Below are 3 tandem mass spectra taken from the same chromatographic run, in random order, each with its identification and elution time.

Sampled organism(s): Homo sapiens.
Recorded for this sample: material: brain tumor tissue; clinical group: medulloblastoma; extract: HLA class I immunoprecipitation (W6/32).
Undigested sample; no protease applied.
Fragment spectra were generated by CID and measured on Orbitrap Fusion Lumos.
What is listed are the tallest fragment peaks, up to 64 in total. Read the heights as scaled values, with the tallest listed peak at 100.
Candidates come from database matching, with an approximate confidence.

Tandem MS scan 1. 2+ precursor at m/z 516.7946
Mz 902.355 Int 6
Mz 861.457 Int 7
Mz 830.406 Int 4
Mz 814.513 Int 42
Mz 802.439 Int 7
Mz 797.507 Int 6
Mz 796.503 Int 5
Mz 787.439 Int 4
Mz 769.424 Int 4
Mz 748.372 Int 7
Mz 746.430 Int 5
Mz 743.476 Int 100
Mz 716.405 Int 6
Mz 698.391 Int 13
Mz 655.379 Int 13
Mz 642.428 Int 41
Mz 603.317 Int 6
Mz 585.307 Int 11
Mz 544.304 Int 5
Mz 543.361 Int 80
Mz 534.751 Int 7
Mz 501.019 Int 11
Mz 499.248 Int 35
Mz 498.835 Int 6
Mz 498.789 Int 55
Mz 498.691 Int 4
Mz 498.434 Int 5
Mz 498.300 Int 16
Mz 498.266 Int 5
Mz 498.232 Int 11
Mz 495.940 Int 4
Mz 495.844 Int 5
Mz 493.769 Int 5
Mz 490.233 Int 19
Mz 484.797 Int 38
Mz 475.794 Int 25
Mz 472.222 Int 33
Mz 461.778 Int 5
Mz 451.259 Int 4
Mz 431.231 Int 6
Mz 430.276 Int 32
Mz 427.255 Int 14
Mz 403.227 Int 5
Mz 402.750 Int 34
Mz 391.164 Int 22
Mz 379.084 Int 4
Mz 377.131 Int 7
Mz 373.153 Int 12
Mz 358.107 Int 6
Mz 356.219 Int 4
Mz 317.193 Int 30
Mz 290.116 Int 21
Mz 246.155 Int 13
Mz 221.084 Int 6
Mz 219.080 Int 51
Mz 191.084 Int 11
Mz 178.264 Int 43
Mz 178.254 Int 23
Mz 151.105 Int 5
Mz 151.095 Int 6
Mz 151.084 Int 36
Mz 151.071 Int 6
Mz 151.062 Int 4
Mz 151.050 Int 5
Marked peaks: 246.155 -> y_2 | 317.193 -> y_3 | 430.276 -> y_4 | 543.361 -> y_5 | 642.428 -> y_6 | 743.476 -> y_7 | 814.513 -> y_8 | 219.080 -> b_2 | 290.116 -> b_3 | 391.164 -> b_4 | 490.233 -> b_5 | 603.317 -> b_6 | 716.405 -> b_7 | 787.439 -> b_8 | 796.503 -> y_8-H2O | 373.153 -> b_4-H2O | 472.222 -> b_5-H2O | 585.307 -> b_6-H2O | 698.391 -> b_7-H2O | 769.424 -> b_8-H2O | 191.084 -> a_2 | 484.797 -> parent-CH4SO^2
Best hit: M(+15.99)AATVIIAAR
Match confidence: almost certain, 99%
Retention time: 37.7 min

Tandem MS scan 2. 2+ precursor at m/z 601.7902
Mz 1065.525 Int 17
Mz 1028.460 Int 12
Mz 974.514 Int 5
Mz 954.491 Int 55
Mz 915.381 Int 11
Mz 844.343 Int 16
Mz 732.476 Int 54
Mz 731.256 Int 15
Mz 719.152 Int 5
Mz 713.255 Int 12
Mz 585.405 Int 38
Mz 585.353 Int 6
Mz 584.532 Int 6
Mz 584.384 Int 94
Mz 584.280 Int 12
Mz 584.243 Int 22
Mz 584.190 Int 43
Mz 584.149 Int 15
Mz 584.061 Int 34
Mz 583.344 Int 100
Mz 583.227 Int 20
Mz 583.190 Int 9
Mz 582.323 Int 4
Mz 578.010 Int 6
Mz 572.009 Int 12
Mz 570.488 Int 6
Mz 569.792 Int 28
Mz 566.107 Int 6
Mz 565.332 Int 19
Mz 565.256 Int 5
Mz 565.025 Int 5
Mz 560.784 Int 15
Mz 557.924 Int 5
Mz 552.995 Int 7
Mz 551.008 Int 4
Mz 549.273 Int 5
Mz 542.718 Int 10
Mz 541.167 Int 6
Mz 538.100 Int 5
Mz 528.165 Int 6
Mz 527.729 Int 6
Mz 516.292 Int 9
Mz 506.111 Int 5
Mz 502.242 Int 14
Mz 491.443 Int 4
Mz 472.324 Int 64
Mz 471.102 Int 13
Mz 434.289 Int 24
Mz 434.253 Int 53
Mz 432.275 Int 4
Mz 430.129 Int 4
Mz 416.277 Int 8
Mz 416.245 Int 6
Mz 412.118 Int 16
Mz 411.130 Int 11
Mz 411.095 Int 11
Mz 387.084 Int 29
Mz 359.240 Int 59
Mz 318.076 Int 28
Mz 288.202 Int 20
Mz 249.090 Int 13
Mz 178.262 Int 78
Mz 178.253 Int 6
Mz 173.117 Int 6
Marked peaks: 288.202 -> y_2 | 359.240 -> y_3 | 472.324 -> y_4 | 584.190 -> b_5 | 731.256 -> b_6 | 844.343 -> b_7 | 915.381 -> b_8 | 1028.460 -> b_9 | 713.255 -> b_6-H2O
Best hit: MAYDCFIAIR
Match confidence: highly likely, 90%
Retention time: 60.3 min

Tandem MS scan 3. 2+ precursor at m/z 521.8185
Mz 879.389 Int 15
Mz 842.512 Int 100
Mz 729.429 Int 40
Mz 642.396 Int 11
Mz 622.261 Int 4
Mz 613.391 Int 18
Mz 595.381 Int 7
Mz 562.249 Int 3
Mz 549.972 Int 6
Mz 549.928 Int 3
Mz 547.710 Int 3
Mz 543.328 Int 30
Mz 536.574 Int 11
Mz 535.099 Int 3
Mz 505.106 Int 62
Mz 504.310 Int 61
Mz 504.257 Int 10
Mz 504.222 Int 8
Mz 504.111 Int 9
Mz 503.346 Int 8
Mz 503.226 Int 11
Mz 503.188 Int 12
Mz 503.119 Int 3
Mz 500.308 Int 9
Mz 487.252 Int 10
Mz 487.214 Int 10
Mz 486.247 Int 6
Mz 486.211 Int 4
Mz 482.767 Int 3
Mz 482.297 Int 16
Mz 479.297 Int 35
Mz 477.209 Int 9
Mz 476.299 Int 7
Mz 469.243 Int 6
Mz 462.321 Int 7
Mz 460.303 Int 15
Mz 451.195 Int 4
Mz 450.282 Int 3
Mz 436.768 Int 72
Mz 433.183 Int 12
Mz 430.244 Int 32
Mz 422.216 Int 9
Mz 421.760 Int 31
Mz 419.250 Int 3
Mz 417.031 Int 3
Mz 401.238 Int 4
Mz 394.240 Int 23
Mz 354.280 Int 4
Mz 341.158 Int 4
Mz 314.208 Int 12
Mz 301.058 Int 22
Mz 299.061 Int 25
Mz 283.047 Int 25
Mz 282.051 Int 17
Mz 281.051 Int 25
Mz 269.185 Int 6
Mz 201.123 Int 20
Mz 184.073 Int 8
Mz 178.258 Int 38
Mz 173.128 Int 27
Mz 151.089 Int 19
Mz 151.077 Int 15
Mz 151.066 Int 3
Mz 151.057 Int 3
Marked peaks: 430.244 -> y_3 | 543.328 -> y_4 | 642.396 -> y_5 | 729.429 -> y_6 | 842.512 -> y_7 | 421.760 -> y_7^2 | 201.123 -> b_2 | 314.208 -> b_3 | 401.238 -> b_4 | 500.308 -> b_5 | 613.391 -> b_6 | 482.297 -> b_5-H2O | 595.381 -> b_6-H2O | 173.128 -> a_2
Best hit: SIISVLPWK
Match confidence: almost certain, 99%
Retention time: 71.4 min